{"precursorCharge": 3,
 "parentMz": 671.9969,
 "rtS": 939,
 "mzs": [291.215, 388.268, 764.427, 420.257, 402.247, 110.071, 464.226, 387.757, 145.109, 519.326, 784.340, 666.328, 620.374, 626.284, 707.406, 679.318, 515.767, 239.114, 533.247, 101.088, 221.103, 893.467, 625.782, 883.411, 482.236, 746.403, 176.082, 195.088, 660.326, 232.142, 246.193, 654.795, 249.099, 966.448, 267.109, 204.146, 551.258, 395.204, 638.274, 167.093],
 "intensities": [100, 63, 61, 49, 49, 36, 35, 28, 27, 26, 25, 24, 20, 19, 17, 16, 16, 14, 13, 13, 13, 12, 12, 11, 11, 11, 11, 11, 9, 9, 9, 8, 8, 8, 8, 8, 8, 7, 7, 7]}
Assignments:
291.22	y1
420.26	y2
519.33	y3
620.37	y4
707.41	y5
764.43	y6
893.47	y7
515.77	y8^2+
232.14	b1
395.20	b2
482.24	b3
784.34	b5
883.41	b6
625.78	b9^2+
402.25	y2-H2O
464.23	b3-H2O
638.27	b4-H2O
966.45	b7-H2O
204.15	a1
666.33	parent-NH3^3+
221.10	int TH-H2O
239.11	int TH
249.10	int HE-H2O
267.11	int HE
110.07	immonium H
145.11	whole tag
Proposed peptide: (+144.10)-SYSC(+71.04)QVTHEGSTVEK(+144.10) [moderate]
Precursor neutral mass: 2012.969 Da

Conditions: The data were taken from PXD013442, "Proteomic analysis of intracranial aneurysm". Sample source (organism): Homo sapiens. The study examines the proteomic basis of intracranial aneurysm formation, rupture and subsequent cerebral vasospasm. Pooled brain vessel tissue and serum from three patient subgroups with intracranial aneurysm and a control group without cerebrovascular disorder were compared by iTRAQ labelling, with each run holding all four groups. Sample conditions: material: brain vessel tissue; groups in itraq mix: control and three intracranial aneurysm subgroups (pooled). enzyme=trypsin. Instrument: LTQ Orbitrap; fragmentation: HCD.